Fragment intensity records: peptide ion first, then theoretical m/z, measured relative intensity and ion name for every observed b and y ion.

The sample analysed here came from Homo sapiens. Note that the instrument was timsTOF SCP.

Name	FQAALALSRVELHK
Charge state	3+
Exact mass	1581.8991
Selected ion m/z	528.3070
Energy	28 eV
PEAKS
276.134  32 b2; 347.171  23 b3; 391.238  35 y6++; 397.256  42 y3
418.208  22 b4; 526.298  19 y4; 526.814  43 y9++; 529.311  42 b10++
531.293  40 b5; 618.875  43 y11++; 625.367  13 y5; 654.393  100 y12++
718.423  24 y13++; 718.904  9 b13++; 781.468  15 y6; 868.500  39 y7
981.584  17 y8; 1052.621  14 y9

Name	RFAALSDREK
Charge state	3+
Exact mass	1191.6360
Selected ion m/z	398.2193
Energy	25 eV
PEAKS
375.214  75 b3; 446.251  54 b4; 547.283  52 y4; 634.315  100 y5
646.367  79 b6

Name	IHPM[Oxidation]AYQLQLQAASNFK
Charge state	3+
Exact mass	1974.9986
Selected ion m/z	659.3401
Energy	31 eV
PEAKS
251.150  18 b2; 294.181  18 y2; 365.173  27 b6++; 383.198  32 y7++
408.224  32 y3; 429.202  41 b7++; 439.740  27 y8++; 485.744  38 b8++
495.238  12 b4; 495.256  20 y4; 503.769  32 y9++; 549.774  39 b9++
566.276  10 b5; 566.293  18 y5; 606.316  22 b10++; 637.330  100 y6
705.864  14 b12++; 729.339  19 b6; 765.389  33 y7; 857.397  46 b7
863.435  23 y15++; 878.473  65 y8; 970.482  15 b8; 1006.532  21 y9
1098.540  12 b9; 1119.616  15 y10; 1211.624  13 b10

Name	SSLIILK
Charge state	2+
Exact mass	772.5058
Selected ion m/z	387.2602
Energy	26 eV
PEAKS
260.197  55 y2; 373.281  100 y3; 401.239  32 b4; 486.365  92 y4
599.449  34 y5; 686.481  92 y6

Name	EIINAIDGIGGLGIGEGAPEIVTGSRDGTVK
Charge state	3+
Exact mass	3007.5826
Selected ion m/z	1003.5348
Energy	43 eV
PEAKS
356.218  77 b3; 404.250  75 y4; 541.298  68 b5; 654.382  87 b6
675.378  95 y6; 826.430  57 b8; 836.929  80 y17++; 921.981  29 y19++
1035.545  100 y22++; 1120.598  86 y24++; 1178.111  40 y25++

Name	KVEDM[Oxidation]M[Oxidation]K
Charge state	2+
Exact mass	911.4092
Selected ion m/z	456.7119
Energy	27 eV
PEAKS
294.148  61 y2; 357.213  61 b3; 441.184  76 y3; 472.240  64 b4
556.211  63 y4; 619.276  42 b5; 685.253  74 y5; 766.311  61 b6
784.322  100 y6

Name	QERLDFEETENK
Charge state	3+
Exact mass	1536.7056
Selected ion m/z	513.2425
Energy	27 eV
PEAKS
258.108  35 b2; 261.156  78 y2; 390.198  85 y3; 459.719  92 b7++
491.246  65 y4; 527.294  42 b4; 620.289  54 y5; 640.810  100 y10++
642.321  78 b5; 705.331  24 y11++; 749.331  29 y6; 789.389  28 b6
1011.427  44 y8

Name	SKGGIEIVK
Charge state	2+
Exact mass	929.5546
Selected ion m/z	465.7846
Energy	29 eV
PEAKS
273.156  31 b3; 359.265  27 y3; 443.261  38 b5; 488.308  8 y4
572.304  32 b6; 658.413  14 y6; 685.388  19 b7; 715.435  100 y7
784.456  32 b8

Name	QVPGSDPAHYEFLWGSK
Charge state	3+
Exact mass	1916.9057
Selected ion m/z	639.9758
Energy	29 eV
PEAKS
291.166  48 y3; 477.246  39 y4; 590.330  69 y5; 667.830  100 y11++
681.320  55 b7; 725.344  47 y12++; 768.859  24 y13++; 797.370  52 y14++
845.897  99 y15++; 866.441  62 y7; 1029.504  79 y8; 1334.653  38 y11

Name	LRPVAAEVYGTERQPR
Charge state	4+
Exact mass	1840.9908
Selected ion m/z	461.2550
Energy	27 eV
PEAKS
393.714  36 y6++; 400.230  23 y3; 422.225  58 y7++; 466.314  27 b4
503.757  100 y8++; 528.795  25 b10++; 537.351  28 b5; 553.291  62 y9++
608.388  33 b6; 617.812  36 y10++; 653.331  38 y11++; 688.849  24 y12++
737.430  24 b7; 834.447  30 b15++; 836.499  14 b8; 843.443  12 y7

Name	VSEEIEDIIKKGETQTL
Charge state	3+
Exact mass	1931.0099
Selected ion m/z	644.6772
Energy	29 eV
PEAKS
361.208  44 y3; 558.277  49 b5; 776.415  39 y7; 850.441  51 b15++
873.462  66 y15++; 904.510  34 y8; 916.978  100 y16++; 1017.594  72 y9